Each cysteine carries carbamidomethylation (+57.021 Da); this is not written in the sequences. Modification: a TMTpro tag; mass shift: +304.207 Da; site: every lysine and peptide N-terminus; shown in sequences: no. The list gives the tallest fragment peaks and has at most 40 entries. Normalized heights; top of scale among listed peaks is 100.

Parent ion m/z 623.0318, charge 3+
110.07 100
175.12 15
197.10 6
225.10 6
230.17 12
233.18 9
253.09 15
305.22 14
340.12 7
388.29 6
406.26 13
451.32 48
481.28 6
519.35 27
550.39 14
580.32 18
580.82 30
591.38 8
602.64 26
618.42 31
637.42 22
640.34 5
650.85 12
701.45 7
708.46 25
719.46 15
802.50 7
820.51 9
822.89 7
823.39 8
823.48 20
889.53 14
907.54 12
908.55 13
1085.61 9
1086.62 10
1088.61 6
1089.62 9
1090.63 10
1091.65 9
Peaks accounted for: imm H 110.07, SH-CO internal 197.10, SH internal 225.10, HD internal 253.09, intact tag 305.22, SHD internal 340.12, b1 406.26, y1 451.32, b2 519.35, y2 550.39, b8^2 580.32, b3 618.42, y3 637.42, b4-H2O 701.45, y4 708.46, b4 719.46, b5-H2O 802.50, b5 820.51, y5 823.48, b6-H2O 889.53, b6 907.54, b6 isotope 908.55
Ranking: {"TLVTTSHDASVK": "99%"}
Formula: C69[13C]14H141N17[15N]4O26
Theoretical neutral mass: 1866.0708 Da
Bonds covered: 11 of 11
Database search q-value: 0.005
Observed mass: 1866.074 Da
Peptide ends: one end was not made by the enzyme
Order not shown by the fragments: none

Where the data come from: The specimen is from Homo sapiens. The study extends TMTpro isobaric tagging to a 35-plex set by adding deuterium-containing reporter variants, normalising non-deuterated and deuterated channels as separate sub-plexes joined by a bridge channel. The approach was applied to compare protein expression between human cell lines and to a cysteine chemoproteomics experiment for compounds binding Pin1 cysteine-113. Experimental condition: material: cells. Digestion protease: trypsin. For these spectra the fragmentation method was HCD.